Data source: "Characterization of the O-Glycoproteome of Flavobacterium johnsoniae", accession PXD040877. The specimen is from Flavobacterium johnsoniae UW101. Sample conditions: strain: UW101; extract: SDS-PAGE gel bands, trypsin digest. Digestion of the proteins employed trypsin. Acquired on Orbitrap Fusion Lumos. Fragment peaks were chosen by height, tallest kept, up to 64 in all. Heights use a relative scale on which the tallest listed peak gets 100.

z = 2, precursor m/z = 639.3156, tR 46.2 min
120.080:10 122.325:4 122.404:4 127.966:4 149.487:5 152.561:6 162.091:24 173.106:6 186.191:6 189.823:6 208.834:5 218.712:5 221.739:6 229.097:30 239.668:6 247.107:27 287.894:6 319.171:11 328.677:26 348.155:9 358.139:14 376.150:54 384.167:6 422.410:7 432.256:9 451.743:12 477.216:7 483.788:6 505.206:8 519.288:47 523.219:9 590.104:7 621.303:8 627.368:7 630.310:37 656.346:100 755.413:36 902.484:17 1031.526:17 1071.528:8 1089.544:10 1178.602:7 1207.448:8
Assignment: (ac)-FGEFVHSLSGR [0.80]
Fragment matches:
120.080 10 imm F
122.325 4 none
122.404 4 none
127.966 4 none
149.487 5 none
152.561 6 none
162.091 24 a1
173.106 6 none
186.191 6 none
189.823 6 none
208.834 5 none
218.712 5 none
221.739 6 none
229.097 30 b2-H2O
239.668 6 none
247.107 27 b2
287.894 6 none
319.171 11 y3
328.677 26 y6^2
348.155 9 a3
358.139 14 b3-H2O
376.150 54 b3
384.167 6 none
422.410 7 none
432.256 9 y4
451.743 12 y8^2
477.216 7 none
483.788 6 none
505.206 8 b4-H2O
519.288 47 y5
523.219 9 b4
590.104 7 none
621.303 8 none
627.368 7 none
630.310 37 prec-H2O^2
656.346 100 y6
755.413 36 y7
902.484 17 y8
1031.526 17 y9
1071.528 8 y10-NH3
1089.544 10 none
1178.602 7 none
1207.448 8 none